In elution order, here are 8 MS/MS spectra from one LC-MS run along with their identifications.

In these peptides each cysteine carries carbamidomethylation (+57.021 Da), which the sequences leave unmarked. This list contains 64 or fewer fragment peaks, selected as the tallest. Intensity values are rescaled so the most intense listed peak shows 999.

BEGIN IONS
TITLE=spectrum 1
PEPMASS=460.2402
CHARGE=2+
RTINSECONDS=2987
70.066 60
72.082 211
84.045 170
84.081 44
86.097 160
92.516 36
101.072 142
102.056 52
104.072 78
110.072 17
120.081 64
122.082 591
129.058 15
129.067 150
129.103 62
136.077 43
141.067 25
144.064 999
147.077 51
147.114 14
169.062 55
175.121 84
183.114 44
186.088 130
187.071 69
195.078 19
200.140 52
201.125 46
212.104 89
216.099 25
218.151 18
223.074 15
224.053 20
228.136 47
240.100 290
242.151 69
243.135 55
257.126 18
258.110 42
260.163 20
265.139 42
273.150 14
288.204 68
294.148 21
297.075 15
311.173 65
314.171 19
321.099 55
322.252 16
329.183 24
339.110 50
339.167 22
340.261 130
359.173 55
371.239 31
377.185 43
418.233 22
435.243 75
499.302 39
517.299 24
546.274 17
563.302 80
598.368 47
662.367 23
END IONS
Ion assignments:
240.100 → b2-18
72.082 → imm(V)
84.045 → imm(E-18)
86.097 → imm(L/I)
101.072 → imm(Q)
175.121 → y1
563.302 → y4
435.243 → y3
288.204 → y2
102.056 → a1
598.368 → y5-64
258.110 → b2
499.302 → y4-64
329.183 → a3
662.367 → y5
339.167 → b3-18
546.274 → y4-17
Sequences that fit:
* EQVQM[Oxidation]LR	0.98
Modifications: oxidation on M5
Molecular formula: C37H66N12O13S
Error: +7.1 ppm
Cleavages seen: 5 of 6
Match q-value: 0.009

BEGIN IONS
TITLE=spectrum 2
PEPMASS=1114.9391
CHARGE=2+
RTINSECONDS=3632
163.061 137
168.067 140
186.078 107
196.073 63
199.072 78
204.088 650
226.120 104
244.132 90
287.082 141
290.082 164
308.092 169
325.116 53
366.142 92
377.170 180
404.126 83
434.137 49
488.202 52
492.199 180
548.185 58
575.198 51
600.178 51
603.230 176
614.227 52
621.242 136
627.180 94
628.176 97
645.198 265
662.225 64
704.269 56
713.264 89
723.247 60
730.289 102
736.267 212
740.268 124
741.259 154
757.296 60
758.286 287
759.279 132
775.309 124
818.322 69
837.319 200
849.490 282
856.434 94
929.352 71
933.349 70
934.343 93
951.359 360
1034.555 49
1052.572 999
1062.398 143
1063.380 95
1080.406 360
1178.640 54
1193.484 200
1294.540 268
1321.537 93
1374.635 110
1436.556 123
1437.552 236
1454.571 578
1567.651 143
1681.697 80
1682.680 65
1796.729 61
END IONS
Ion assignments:
1454.571 → y12
1080.406 → y9
951.359 → y8
758.286 → b7-17
1294.540 → y11
645.198 → b6-17
1437.552 → y12-17
736.267 → y6
1193.484 → y10
837.319 → y7
377.170 → y3
492.199 → y4
603.230 → y5-18
290.082 → int CE
1062.398 → y9-18
1567.651 → y13
287.082 → b3-18
621.242 → y5
775.309 → b7
1436.556 → y12-18
1063.380 → y9-17
934.343 → y8-17
244.132 → int DK
404.126 → int CEN
1681.697 → y14
933.349 → y8-18
662.225 → b6
757.296 → b7-18
548.185 → b5
488.202 → int DEDK
434.137 → b4
Sequences that fit:
* GSCENNICTLENTDEDKDD	0.99
Modifications: only the fixed ones
Molecular formula: C84H133N25O42S2
Error: +7.0 ppm
Cleavages seen: 13 of 18
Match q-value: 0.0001
Protein: Is6, putative (IscW_ISCW024249, B7PFA2)
Residues: 97-115

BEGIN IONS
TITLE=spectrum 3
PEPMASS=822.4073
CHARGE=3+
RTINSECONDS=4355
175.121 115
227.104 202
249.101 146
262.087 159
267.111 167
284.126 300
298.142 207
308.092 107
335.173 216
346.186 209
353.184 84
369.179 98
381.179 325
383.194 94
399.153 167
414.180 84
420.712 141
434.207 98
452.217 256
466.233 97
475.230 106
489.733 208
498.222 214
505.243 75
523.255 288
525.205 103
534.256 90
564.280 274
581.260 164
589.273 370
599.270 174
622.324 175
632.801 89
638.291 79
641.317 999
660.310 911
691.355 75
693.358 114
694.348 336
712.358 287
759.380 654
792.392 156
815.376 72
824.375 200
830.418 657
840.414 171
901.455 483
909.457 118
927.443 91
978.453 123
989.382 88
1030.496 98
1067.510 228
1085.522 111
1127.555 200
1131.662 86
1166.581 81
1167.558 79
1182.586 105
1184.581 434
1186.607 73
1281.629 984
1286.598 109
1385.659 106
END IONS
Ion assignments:
641.317 → y13^2
1281.629 → b13
660.310 → y6
830.418 → y8
759.380 → y7
901.455 → y9
1184.581 → b12
589.273 → y5
694.348 → b7-18
381.179 → int PGPE
284.126 → b3
523.255 → int PGPEAA
712.358 → b7
564.280 → y11^2
452.217 → int PGPEA
1067.510 → b11-18
498.222 → b5
346.186 → y3
298.142 → int PEA
227.104 → int PE
1127.555 → y11
599.270 → b6
840.414 → b8
399.153 → b4
581.260 → b6-18
175.121 → y1
1085.522 → b11
475.230 → y4
1030.496 → y10
369.179 → int PEAA
383.194 → int PADV
927.443 → b9
632.801 → y13-17^2
1166.581 → b12-18
1167.558 → b12-17
Sequences that fit:
* DPADVTIQSSAVPGPEAAVANEGNR	0.99
Modifications: none
Molecular formula: C102H165N31O40
Error: +6.9 ppm
Cleavages seen: 20 of 24
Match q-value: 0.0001
Protein: Cuticular protein, putative (8026846, B7PA48)
Residues: 97-121

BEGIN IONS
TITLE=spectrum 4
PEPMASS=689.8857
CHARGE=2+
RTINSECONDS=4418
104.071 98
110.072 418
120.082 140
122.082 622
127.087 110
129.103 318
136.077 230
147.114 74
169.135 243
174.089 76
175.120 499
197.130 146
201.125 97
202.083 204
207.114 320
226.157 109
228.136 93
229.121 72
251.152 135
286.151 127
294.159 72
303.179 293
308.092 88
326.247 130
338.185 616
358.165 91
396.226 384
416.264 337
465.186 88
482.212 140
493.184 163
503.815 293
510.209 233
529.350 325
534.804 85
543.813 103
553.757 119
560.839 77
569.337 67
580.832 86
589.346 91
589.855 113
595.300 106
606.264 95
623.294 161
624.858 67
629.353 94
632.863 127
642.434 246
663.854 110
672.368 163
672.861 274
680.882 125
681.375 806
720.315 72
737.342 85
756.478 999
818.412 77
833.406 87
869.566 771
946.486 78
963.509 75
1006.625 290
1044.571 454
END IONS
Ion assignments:
756.478 → y6
681.375 → p-17^2
869.566 → y7
175.120 → y1
110.072 → imm(H)
416.264 → y3
529.350 → y4
303.179 → y2
503.815 → y8^2
1006.625 → y8
642.434 → y5
510.209 → b5
202.083 → b2
493.184 → b5-17
623.294 → b6
482.212 → a5
251.152 → int HL
286.151 → y2-17
632.863 → y11^2
680.882 → p-18^2
595.300 → a6
606.264 → b6-17
228.136 → int LN
589.346 → y10^2
580.832 → y10-17^2
737.342 → b7
946.486 → b9-17
560.839 → y9^2
174.089 → a2
963.509 → b9
720.315 → b7-17
Sequences that fit:
* NSGNHLNLLIQR	0.99
Modifications: none
Molecular formula: C58H99N21O18
Error: +6.6 ppm
Cleavages seen: 11 of 11
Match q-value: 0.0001

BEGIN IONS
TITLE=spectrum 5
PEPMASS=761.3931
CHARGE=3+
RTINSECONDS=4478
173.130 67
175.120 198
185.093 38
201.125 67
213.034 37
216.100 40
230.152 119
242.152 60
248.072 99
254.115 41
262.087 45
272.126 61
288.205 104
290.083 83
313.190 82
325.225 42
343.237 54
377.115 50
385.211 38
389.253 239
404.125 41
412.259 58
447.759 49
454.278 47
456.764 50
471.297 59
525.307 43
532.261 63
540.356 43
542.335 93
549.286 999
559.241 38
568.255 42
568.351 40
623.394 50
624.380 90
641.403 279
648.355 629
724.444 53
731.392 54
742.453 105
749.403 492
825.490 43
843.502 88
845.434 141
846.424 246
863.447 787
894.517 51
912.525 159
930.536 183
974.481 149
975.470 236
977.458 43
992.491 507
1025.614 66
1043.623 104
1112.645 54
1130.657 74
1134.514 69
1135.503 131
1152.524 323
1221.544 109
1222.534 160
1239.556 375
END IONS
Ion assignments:
549.286 → y4
863.447 → y7
648.355 → y5
992.491 → y8
749.403 → y6
1239.556 → y10
1152.524 → y9
641.403 → b6
846.424 → y7-17
389.253 → y3
975.470 → y8-17
175.120 → y1
930.536 → b9
1222.534 → y10-17
912.525 → b9-18
974.481 → y8-18
845.434 → y7-18
1135.503 → y9-17
230.152 → b2
1221.544 → y10-18
742.453 → b7
1043.623 → b10
288.205 → y2
248.072 → int SC
542.335 → b5
624.380 → b6-17
843.502 → b8
290.083 → int CE
313.190 → int LQA
1130.657 → b11
1134.514 → y9-18
173.130 → int VT-28
201.125 → int VT
1025.614 → b10-18
532.261 → y4-17
242.152 → int LQ
471.297 → b4
412.259 → int LQAV
731.392 → y6-18
1112.645 → b11-18
343.237 → b3
724.444 → b7-18
623.394 → b6-18
456.764 → b9-18^2
377.115 → int SCE
262.087 → int CT
525.307 → b5-17
825.490 → b8-18
568.255 → y9-17^2
325.225 → b3-18
404.125 → int CEN
216.100 → int NT
Sequences that fit:
* TKLQAVTTSLSCENTVCTLR	0.99
Modifications: only the fixed ones
Molecular formula: C93H164N28O34S2
Error: +7.4 ppm
Cleavages seen: 18 of 19
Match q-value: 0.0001
Protein: Microplusin preprotein-like (Q4PMP5)
Residues: 61-80

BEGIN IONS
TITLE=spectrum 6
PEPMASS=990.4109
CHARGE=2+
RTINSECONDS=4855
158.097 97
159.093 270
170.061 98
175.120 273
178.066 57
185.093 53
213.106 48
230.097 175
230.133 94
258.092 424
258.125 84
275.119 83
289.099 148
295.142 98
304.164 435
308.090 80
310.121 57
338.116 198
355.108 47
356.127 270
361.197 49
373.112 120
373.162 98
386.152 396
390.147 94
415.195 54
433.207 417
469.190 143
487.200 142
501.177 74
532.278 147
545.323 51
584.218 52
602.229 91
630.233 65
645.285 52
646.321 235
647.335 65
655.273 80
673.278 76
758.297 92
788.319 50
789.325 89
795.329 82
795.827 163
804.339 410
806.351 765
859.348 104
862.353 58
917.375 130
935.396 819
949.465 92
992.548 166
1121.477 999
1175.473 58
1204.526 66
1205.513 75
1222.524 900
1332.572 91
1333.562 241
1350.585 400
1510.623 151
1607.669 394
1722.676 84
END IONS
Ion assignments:
1121.477 → y8
1222.524 → y9
935.396 → y7
806.351 → y6
304.164 → y2
258.092 → int PC
433.207 → y3
804.339 → y12^2
1350.585 → y10
386.152 → int PCQ
1607.669 → y12
175.120 → y1
159.093 → imm(W)
1333.562 → y10-17
646.321 → y5
230.097 → int PC-28
795.827 → y12-17^2
1510.623 → y11
289.099 → int CQ
532.278 → y4
487.200 → int PCQT
859.348 → b7
230.133 → a2
390.147 → int CQT
758.297 → b6
1332.572 → y10-18
789.325 → y6-17
258.125 → b2
795.329 → y12-18^2
673.278 → int PCQTW
501.177 → int DPCQ
630.233 → b5
415.195 → y3-18
Sequences that fit:
* WADPCQTWECNVEER	0.99
Modifications: only the fixed ones
Molecular formula: C83H118N24O29S2
Error: +6.8 ppm
Cleavages seen: 13 of 14
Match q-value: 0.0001
Protein: Secreted salivary gland peptide, putative (8030572, B7PS56)
Residues: 52-66

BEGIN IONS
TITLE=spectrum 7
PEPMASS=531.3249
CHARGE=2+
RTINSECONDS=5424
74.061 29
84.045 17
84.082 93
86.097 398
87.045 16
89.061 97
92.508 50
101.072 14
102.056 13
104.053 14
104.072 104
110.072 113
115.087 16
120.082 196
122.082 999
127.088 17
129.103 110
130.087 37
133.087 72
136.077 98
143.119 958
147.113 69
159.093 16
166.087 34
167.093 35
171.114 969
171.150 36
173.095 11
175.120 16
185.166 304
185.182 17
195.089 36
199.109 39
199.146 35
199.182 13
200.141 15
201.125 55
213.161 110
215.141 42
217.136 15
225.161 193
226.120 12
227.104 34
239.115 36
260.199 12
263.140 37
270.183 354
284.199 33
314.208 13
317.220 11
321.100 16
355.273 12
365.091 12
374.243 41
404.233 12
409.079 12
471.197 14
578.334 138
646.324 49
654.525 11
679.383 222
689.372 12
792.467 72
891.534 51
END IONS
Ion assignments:
171.114 → b2
143.119 → a2
86.097 → imm(L/I)
270.183 → b3
185.166 → int VL-28
679.383 → y7
120.082 → imm(F)
578.334 → y6
129.103 → y1-18
213.161 → int VL
84.082 → imm(K-17)
792.467 → y8
147.113 → y1
891.534 → y9
215.141 → int LT
374.243 → y4
130.087 → y1-17
171.150 → int VV-28
199.146 → int VV
74.061 → imm(T)
314.208 → int VLT
260.199 → y2
317.220 → y3
Sequences that fit:
* AVVLTGFGGLK	0.99
Modifications: none
Molecular formula: C50H84N12O13
Error: +6.7 ppm
Cleavages seen: 8 of 10
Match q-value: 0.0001
Protein: Putative vesicle amine transport protein isoform x1 (A0A4D5RL55)
Residues: 61-71

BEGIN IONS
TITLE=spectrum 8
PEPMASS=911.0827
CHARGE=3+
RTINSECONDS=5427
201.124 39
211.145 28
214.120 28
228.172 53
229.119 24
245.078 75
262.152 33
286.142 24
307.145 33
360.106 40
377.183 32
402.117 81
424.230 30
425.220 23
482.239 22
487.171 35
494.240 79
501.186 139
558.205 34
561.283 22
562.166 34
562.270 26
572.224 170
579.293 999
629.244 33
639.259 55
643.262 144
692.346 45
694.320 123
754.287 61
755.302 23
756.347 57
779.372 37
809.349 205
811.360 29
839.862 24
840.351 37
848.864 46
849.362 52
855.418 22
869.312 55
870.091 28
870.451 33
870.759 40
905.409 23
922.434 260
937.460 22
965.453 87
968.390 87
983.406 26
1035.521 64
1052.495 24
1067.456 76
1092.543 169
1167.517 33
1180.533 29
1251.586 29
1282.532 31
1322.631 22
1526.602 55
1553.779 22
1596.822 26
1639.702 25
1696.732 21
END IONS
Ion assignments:
579.293 → y5
922.434 → y8
809.349 → y7
1092.543 → y10
694.320 → y6
965.453 → b8
494.240 → b4
245.078 → int DE
1035.521 → y9
1526.602 → b13
849.362 → b15^2 iso1
848.864 → b15^2
692.346 → b6
360.106 → int DDE
201.124 → int DL-28
840.351 → b15-17^2
779.372 → b7
262.152 → y2
1167.517 → b10
1282.532 → b11
811.360 → b14-18^2
562.270 → y5-17
1639.702 → b14
839.862 → b15-18^2
1052.495 → b9
229.119 → int DL
286.142 → int PTS
755.302 → b13-17^2
905.409 → b16^2
425.220 → y3
937.460 → a8
482.239 → y4
561.283 → y5-18
1696.732 → b15
Sequences that fit:
* SSYRPTSWSDDEDLGLLDDPGYSR	0.99
Modifications: none
Molecular formula: C117H171N31O45
Error: +8.0 ppm
Cleavages seen: 17 of 23
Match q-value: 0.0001
Protein: Paramyosin (IscW_ISCW015113, B7QNK8)
Residues: 121-144

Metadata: Organisms in this study: Ixodes scapularis and Oryctolagus cuniculus. The study identifies proteins forming the inner core layer of Ixodes scapularis attachment cement, aiming to find targets whose disruption would prevent tick feeding. Cement was isolated by laser-capture microdissection from cryosections of rabbit skin biopsies at sites where adult female ticks had been attached for 6 h or 24 h, and proteins were identified by LC-MS/MS, with unfed tick mouthparts used for comparison. Experimental condition: extract: urea protein extract, trypsin digest. Digestion: trypsin. Analysis was carried out on Q Exactive HF.